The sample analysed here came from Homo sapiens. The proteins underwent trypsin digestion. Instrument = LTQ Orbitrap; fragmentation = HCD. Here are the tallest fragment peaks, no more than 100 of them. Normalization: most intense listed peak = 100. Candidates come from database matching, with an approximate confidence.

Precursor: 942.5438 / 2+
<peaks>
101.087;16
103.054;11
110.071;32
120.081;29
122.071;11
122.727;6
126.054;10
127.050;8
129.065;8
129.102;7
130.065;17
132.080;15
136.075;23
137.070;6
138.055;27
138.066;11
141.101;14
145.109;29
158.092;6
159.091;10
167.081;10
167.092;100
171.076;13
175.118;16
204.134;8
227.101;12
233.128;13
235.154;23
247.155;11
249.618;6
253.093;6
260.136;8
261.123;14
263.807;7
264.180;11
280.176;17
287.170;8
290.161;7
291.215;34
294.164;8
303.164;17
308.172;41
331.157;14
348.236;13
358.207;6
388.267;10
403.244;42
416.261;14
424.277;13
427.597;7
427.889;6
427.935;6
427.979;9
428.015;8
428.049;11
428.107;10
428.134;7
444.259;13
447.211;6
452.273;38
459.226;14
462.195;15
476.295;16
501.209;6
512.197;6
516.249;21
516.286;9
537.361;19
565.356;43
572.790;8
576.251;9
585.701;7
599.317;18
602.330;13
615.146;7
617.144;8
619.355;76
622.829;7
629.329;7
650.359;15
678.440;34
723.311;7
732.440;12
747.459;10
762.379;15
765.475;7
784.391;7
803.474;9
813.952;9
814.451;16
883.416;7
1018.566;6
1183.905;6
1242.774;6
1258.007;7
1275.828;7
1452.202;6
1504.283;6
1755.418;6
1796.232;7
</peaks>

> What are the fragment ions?
110.07 is immonium H | 136.08 is immonium Y | 145.11 is intact tag | 158.09 is y_1-NH3 | 175.12 is y_1 | 424.28 is a_2 | 452.27 is b_2 | 537.36 is a_3 | 565.36 is b_3 | 602.33 is y_5-NH3 | 619.36 is y_5 | 678.44 is b_4 | 732.44 is y_6 | 747.46 is b_5-H2O | 765.48 is b_5 | 803.47 is y_7 | 813.95 is y_14^2 | 814.45 is y_14^2 M+1 | 1018.57 is y_9

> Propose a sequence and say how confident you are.
1) [iTRAQ4plex]-IH[Carbamidomethyl]LISTQSAIPYALR (prob. 90%)

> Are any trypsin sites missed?
No site was missed.

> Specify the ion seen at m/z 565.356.
Assignment for m/z 565.356: b_3, i.e. the first 3 residues (IHL), charge 1+.

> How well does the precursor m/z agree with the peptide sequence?
The error is -1.1 ppm relative to the theoretical m/z of 942.5448.